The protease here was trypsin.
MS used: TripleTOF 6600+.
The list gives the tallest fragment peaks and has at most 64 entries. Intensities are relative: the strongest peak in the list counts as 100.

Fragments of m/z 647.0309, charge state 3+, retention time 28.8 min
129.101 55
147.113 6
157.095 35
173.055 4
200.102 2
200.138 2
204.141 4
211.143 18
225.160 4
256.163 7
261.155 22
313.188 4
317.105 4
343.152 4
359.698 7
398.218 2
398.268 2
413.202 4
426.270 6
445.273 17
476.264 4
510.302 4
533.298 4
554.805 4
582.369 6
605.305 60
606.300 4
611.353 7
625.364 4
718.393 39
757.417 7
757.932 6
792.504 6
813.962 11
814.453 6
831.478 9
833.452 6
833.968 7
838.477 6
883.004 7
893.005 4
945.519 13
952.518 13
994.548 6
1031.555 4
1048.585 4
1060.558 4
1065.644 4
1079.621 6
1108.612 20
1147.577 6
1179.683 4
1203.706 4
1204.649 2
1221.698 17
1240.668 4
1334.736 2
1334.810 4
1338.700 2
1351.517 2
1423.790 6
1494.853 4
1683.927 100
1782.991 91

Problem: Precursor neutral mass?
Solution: 1938.071 Da, calculated as (m/z − 1.00728) × 3.

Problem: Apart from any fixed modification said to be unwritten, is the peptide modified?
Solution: Yes, report carbamidomethylation on C15.

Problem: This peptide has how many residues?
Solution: 20 residues long.

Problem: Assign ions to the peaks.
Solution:
mz,ion
129.101,a2
147.113,y1
157.095,b2
173.055,int(DG)
211.143,int(PL)
256.163,b3
261.155,y3
313.188,b4
359.698,y7++
413.202,int(PLSD)
426.270,b5
445.273,y5
554.805,b12++
582.369,b6
605.305,y6
611.353,b13++
718.393,y7
757.417,y15++
792.504,b8
813.962,y16++
814.453,y8-NH3
831.478,y8
833.452,y17-H2O++
883.004,y18-H2O++
945.519,y10
994.548,b10
1060.558,y11
1108.612,b12
1147.577,y12
1203.706,b13-H2O
1204.649,b13-NH3
1221.698,b13
1683.927,y17
1782.991,y18

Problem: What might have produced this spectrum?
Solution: GVVGIRPLSDGGLLC[Carbamidomethyl]AIGGK [99%]